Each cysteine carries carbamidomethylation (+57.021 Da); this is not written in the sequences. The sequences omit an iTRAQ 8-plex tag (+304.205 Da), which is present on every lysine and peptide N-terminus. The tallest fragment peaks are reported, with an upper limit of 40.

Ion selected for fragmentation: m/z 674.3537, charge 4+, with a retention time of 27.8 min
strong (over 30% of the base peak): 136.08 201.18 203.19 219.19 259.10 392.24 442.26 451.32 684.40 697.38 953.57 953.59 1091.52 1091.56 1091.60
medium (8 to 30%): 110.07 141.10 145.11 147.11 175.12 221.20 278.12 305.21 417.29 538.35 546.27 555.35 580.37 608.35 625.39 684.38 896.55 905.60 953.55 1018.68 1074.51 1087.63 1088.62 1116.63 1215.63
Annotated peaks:
136.08	imm(Y)
392.24	b4++
442.26	b1+
451.32	y1+
555.35	b2+
684.40	b3+
697.38	b9++
896.55	b5+
953.57	b6+
1091.56	y7+
1116.63	b7+
Leading candidate: HLEVLGYYNPLPGQDNEK
Probability correct: 0.99
Alternative assignments: none close
Intensity explained: 40%
Source protein: 30S ribosomal protein S16 (Ahy_A01g003641, A0A445ETH1)
Precursor neutral mass: 2693.386 Da
Residues the ladder does not order: Y8-N9, P10-L11, P12-E17

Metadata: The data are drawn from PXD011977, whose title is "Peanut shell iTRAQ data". The sample comes from Arachis hypogaea. The sample: run type: fraction series; material: shell; extract: high-pH reversed-phase peptide fraction; itraq channels: mixed treatment conditions. Cleavage enzyme: trypsin. What were the spectra measured on? TripleTOF 5600.